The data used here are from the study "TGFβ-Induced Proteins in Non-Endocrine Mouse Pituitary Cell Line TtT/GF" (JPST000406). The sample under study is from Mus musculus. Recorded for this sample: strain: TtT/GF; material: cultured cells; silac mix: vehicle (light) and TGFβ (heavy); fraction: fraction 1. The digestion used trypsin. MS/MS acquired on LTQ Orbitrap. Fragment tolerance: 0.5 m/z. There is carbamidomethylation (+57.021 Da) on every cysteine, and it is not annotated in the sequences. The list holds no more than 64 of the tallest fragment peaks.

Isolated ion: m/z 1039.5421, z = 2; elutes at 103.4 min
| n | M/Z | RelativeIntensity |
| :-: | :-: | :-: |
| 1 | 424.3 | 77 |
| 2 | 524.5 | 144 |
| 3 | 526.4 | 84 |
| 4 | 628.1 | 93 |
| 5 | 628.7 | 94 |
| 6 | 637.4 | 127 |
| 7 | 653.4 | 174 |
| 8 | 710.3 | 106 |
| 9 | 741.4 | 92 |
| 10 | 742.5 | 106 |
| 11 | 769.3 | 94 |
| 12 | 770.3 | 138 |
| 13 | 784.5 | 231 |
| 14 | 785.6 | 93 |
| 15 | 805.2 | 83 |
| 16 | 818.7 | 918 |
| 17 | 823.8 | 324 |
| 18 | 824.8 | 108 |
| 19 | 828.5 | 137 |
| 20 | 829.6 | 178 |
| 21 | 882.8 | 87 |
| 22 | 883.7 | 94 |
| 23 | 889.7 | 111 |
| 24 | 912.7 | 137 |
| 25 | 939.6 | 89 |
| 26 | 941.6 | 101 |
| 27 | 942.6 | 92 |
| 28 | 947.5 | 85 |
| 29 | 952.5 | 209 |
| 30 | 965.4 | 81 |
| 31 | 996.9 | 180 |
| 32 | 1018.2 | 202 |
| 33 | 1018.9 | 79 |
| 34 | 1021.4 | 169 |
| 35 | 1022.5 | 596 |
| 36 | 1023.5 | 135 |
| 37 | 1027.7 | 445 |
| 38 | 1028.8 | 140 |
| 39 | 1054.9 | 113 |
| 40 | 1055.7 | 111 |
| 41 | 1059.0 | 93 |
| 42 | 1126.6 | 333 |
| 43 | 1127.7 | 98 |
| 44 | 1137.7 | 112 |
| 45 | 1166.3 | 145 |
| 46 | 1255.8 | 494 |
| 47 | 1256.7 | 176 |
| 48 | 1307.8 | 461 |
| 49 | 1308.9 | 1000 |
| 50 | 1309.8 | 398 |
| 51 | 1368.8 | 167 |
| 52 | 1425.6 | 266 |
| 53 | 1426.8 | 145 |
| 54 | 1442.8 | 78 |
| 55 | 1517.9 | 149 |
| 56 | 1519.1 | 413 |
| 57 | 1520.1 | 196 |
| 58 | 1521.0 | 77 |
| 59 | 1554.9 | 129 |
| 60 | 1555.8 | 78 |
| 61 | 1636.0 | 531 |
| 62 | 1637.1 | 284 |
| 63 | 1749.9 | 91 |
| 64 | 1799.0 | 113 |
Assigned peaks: [(524.5, "y4"), (637.4, "y5"), (784.5, "y6"), (912.7, "y7"), (1027.7, "y8"), (1126.6, "y9"), (1255.8, "y10"), (628.7, "y10++"), (1368.8, "y11"), (1425.6, "y12"), (770.3, "y13++"), (1636.0, "y14"), (818.7, "y14++"), (947.5, "y16++"), (653.4, "b6"), (710.3, "b7"), (823.8, "b8"), (952.5, "b9"), (1554.9, "b14"), (1799.0, "b16"), (785.6, "y6 iso1"), (824.8, "b8 iso1"), (1028.8, "y8 iso1"), (1127.7, "y9 iso1"), (1256.7, "y10 iso1"), (1426.8, "y12 iso1"), (1555.8, "b14 iso1"), (1637.1, "y14 iso1")]
Candidates, best first:
- LAEEPLGLEVDQFLEDVR(+6.02) - very high, 99%
Elemental formula: C86[13C]6H146N22O32
Error: +1.0 ppm
Explained intensity: 50%
Protein match: Ribosome biogenesis protein NOP53 (Nop53, Q8BK35)
Protein positions: 51-68
Organism: Mus musculus
Neutral mass: 2077.070 Da
Order not fixed by the main ion series: L1-A2, E15-D16, V17-R18